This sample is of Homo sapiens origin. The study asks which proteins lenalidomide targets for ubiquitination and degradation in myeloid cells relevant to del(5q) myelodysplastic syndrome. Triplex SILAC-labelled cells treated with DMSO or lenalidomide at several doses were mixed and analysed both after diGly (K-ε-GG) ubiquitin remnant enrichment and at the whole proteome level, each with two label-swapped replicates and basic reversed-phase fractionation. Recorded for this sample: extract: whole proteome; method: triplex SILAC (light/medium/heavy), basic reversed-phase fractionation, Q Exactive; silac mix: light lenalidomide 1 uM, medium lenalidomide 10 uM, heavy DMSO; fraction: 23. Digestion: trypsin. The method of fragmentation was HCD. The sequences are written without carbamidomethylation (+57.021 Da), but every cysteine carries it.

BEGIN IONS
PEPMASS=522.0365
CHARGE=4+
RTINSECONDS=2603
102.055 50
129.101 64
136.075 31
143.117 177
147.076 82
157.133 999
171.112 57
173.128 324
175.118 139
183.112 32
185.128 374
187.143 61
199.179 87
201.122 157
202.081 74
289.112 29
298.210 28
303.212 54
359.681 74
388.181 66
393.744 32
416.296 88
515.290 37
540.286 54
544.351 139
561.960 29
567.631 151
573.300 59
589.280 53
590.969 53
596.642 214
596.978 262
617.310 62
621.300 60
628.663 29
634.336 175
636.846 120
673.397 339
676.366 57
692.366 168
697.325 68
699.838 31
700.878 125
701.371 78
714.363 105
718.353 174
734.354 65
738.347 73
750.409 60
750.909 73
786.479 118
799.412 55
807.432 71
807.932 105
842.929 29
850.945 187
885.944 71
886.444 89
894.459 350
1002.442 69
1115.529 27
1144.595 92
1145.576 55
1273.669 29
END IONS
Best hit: ALISSNVQKDNEIEQLKR [firm, 99%]
Modifications: none | Bonds covered: 15 of 17 | Source protein: Kinesin-like protein KIF20B (KIF20B, Q96Q89) | Taxon: Homo sapiens | Neutral mass: 2084.117 Da
Ion assignments: 157.133 (a2+), 185.128 (b2+), 894.459 (y15++), 673.397 (y5+), 173.128 (internal IS-CO), 596.978 (y15+++ M+1), 596.642 (y15+++), 850.945 (y14++), 634.336 (y16+++), 692.366 (y11-NH3++), 201.122 (internal IS), 567.631 (y14+++), 175.118 (y1+), 544.351 (y4+), 700.878 (y11++), 636.846 (y10++), 786.479 (y6+), 807.932 (y13++ M+1), 1144.595 (y9+), 886.444 (y15-NH3++ M+1), 416.296 (y3+), 202.081 (internal SN), 750.909 (y12++ M+1), 885.944 (y15-NH3++), 807.432 (y13++), 388.181 (internal SSNV), 750.409 (y12++), 303.212 (y2+), 102.055 (immonium E), 515.290 (y8++), 183.112 (internal IS-H2O), 393.744 (y6++), 289.112 (internal SSN), 298.210 (b3+)